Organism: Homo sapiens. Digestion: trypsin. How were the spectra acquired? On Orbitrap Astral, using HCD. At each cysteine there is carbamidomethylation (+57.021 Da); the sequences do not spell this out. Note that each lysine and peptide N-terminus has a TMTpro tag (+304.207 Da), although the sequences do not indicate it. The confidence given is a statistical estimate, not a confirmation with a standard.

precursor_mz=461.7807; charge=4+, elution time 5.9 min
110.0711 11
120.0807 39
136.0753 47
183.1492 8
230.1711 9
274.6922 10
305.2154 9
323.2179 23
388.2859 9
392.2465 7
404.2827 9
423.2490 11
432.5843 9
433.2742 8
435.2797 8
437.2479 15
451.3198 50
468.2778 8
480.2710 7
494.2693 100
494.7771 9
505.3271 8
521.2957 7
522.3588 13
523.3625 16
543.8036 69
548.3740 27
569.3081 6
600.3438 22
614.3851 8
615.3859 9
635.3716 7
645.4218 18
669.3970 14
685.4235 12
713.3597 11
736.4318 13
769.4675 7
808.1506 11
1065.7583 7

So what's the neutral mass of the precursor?
The m/z less the proton mass (1.00728), all multiplied by 4, is 1843.094 Da.

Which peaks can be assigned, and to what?
| m/z | ion |
|---|---|
| 451.3198 | y1 +K |
| 548.3740 | y2 +P |
| 274.6922 | y2++ |
| 645.4218 | y3 +P |
| 323.2179 | y3++ |
| 433.2742 | b1 +Q |
| 736.4318 | b4 +VFG |
| 437.2479 | b5++ +H |
| 494.2693 | b6++ +N |
| 543.8036 | b7++ +V |
| 600.3438 | b8++ +I |
| 110.0711 | imm H |
| 120.0807 | imm F |
| 305.2154 | cleaved tag |

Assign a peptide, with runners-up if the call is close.
QVFGHNVIPPK
Match probability: 0.99

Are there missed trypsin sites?
No.

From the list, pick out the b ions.
b1, b4, b5, b6, b7 and b8.

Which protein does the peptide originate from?
Plasma membrane calcium-transporting ATPase 4 (ATP2B4, P23634), residues 78 to 88.